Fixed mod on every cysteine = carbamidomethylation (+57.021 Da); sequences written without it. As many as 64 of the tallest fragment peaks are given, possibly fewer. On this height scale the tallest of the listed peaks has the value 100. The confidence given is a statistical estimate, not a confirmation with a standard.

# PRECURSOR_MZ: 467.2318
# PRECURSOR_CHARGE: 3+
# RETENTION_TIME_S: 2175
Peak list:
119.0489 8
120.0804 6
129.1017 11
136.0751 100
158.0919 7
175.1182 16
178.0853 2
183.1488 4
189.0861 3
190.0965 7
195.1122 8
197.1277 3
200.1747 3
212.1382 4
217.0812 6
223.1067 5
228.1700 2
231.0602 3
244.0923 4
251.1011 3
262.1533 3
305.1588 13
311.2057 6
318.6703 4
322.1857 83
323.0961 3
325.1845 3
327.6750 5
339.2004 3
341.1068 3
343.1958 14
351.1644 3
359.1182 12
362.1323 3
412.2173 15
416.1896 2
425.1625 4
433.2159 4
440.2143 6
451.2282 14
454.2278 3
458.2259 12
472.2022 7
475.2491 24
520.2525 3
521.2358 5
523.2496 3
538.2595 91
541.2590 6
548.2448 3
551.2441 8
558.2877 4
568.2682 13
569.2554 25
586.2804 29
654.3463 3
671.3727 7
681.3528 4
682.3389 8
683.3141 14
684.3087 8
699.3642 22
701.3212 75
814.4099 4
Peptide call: KVDDQIYSEFR (99%)
Modifications: none
Monoisotopic mass: 1398.6779 Da
Explained intensity: 80%
Cleavages seen: 9 of 10
Source protein: Protein PBDC1 (PBDC1, Q9BVG4)
Protein positions: 66-76
Observed mass: 1398.674 Da
Explained peaks: {"120.0804": "immonium F", "136.0751": "immonium Y", "158.0919": "y1-17", "175.1182": "y1", "189.0861": "int SE-28", "200.1747": "a2", "217.0812": "int SE", "223.1067": "int YS-28", "228.1700": "b2", "231.0602": "int DD", "244.0923": "int DQ", "251.1011": "int YS", "305.1588": "y2-17", "322.1857": "y2", "325.1845": "b3-18", "343.1958": "b3", "351.1644": "y5^2", "359.1182": "int DDQ", "433.2159": "y3-18", "440.2143": "b4-18", "451.2282": "y3", "458.2259": "b4", "472.2022": "int DDQI", "520.2525": "y4-18", "521.2358": "y4-17", "538.2595": "y4", "558.2877": "a5", "568.2682": "b5-18", "569.2554": "b5-17", "586.2804": "b5", "671.3727": "a6", "681.3528": "b6-18", "682.3389": "b6-17", "683.3141": "y5-18", "699.3642": "b6", "701.3212": "y5", "814.4099": "y6"}

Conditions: Material from Homo sapiens was analysed. Peptides were fragmented with HCD.